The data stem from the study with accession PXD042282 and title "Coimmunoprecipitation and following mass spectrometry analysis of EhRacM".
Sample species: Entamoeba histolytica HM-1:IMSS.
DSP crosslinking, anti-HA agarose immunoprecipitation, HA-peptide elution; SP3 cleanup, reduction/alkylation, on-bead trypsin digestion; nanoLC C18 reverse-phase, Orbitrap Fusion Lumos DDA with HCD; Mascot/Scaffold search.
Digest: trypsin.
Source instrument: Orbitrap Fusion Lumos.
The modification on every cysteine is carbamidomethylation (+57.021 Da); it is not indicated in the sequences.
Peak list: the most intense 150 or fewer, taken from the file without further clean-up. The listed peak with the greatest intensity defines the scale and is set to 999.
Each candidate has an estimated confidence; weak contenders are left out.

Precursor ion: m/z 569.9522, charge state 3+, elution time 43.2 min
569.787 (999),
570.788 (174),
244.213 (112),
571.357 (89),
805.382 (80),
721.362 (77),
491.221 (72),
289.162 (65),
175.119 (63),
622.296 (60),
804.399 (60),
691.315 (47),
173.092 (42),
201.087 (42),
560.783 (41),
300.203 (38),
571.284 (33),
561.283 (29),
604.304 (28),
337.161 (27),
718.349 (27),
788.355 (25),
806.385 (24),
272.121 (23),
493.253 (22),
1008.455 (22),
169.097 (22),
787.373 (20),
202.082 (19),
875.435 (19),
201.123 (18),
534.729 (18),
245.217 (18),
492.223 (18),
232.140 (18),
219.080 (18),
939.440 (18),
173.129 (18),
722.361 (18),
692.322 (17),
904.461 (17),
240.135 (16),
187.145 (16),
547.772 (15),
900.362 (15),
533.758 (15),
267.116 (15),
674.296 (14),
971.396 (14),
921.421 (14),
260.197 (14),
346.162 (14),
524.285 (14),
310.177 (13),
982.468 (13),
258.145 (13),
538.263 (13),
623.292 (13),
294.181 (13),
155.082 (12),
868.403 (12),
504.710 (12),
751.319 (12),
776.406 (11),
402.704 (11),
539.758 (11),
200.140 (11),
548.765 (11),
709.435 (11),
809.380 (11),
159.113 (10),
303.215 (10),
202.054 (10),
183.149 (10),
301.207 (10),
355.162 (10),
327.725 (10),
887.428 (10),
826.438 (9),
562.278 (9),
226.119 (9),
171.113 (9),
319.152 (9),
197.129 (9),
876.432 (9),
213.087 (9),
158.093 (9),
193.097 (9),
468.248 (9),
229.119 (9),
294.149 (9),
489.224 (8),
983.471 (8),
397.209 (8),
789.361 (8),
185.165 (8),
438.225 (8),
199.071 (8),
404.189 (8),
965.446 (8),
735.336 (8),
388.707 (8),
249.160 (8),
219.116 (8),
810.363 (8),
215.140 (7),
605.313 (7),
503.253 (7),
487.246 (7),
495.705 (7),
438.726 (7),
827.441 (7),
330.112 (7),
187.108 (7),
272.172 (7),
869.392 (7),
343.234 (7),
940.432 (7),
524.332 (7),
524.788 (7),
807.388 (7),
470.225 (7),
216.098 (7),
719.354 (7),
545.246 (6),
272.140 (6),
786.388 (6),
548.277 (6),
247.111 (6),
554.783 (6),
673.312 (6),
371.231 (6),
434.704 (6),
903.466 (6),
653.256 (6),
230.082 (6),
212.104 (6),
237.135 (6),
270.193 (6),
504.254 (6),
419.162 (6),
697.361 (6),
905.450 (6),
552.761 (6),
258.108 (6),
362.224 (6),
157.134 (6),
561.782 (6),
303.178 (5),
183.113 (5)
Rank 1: QAHPQELVSNISDNR (0.99)
Modified residues: none; Theoretical neutral mass: 1706.8336 Da; Precursor mass error: +0.7 ppm; Intensity explained: 21%; Species: Entamoeba histolytica; Neutral mass: 1706.835 Da
Interpreted peaks: y1 175.119; y2 289.162; y3 404.189; y4 491.221; y5 604.304; y6 718.349; y7 805.382; b3 337.161; b5 562.278; b6 691.315; b6++ 346.162; b7 804.399; b7++ 402.704; b8 903.466; y1-NH3 158.093; y7-NH3 788.355; y8-NH3 887.428; b3-H2O 319.152; b5-NH3 545.246; b6-H2O 673.312; b6-NH3 674.296; b7-H2O 786.388; b7-NH3 787.373; b9-NH3++ 487.246; a7 776.406; internal PQE 355.162; internal PQEL 468.248; internal HPQE 492.223; b6 isotope 692.322; y6 isotope 719.354; y7-NH3 isotope 789.361; y7 isotope 806.385; y7 2nd isotope 807.388